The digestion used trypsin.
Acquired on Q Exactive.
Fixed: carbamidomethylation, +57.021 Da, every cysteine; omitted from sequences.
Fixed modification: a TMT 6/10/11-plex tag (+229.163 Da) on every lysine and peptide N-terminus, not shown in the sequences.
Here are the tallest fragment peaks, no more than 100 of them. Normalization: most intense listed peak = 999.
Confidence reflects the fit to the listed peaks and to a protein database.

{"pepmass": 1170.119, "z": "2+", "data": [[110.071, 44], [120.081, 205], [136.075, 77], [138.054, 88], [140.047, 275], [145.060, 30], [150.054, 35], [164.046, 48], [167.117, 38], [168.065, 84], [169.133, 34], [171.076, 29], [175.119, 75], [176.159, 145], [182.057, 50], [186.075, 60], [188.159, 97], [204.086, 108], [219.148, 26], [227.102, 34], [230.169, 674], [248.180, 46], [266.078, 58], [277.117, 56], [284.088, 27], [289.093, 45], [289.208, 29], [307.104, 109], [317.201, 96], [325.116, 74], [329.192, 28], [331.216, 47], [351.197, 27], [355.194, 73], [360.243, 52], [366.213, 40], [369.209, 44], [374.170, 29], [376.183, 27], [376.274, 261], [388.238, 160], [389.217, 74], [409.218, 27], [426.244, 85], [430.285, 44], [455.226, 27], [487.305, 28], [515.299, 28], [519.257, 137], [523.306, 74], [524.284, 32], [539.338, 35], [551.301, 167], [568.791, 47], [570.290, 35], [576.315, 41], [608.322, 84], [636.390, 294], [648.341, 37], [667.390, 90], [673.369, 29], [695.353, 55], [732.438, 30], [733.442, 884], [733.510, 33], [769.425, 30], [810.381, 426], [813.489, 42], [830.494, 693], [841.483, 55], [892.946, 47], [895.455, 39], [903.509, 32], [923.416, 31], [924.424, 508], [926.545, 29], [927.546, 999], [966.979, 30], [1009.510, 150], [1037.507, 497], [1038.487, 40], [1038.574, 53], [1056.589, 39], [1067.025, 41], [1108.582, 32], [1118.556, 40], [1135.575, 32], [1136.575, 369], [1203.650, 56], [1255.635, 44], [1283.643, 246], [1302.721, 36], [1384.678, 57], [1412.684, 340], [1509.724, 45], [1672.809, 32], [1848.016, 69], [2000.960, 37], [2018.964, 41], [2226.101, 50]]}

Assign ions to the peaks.
120.081 → imm F
136.075 → imm Y
145.060 → internal-GS
227.102 → internal-EP
230.169 → cleaved tag
277.117 → internal-FE
289.208 → a1
317.201 → b1
360.243 → a2
374.170 → internal-FEP
376.183 → internal-VFE
376.274 → y1
388.238 → b2
389.217 → internal-PPPP
455.226 → internal-PPPY
523.306 → a3
539.338 → y2
551.301 → b3
608.322 → b4
636.390 → y3
695.353 → b5
733.442 → y4
810.381 → b6
830.494 → y5
924.424 → b7
927.546 → y6
1009.510 → a8
1037.507 → b8
1038.574 → y7-H2O
1056.589 → y7
1108.582 → a9
1118.556 → b9-H2O
1136.575 → b9
1203.650 → y8
1283.643 → b10
1302.721 → y9
1412.684 → b11
1509.724 → b12

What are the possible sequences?
SAYGSDNIVFEPPPPYK (99%)

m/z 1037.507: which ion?
The ion b8 gives the peak at m/z 1037.507; it corresponds to the first 8 residues (SAYGSDNI), charge 1+.